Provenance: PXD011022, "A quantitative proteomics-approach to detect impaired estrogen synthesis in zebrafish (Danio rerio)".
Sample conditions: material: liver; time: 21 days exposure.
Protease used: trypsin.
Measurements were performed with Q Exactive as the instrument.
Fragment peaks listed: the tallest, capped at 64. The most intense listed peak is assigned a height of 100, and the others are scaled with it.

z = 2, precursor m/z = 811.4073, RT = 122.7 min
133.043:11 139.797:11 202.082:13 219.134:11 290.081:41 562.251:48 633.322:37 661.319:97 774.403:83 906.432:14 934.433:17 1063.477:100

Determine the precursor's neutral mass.
1620.800 Da, found by subtracting 1.00728 from the m/z and multiplying the difference by 2.

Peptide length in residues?
It contains 12 residues.

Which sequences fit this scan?
[TMT6plex]-DGC[Carbamidomethyl]VLC[Carbamidomethyl]ELINSL, very strong

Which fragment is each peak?
133.043  immonium C(cam)
202.082  int NS
219.134  y2+
290.081  int C[Carbamidomethyl]E
562.251  b3+
633.322  a4+
661.319  b4+
774.403  b5+
934.433  b6+
1063.477  b7+

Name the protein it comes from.
Transgelin (tagln, A0A8M9QHD6), residues 65 to 76.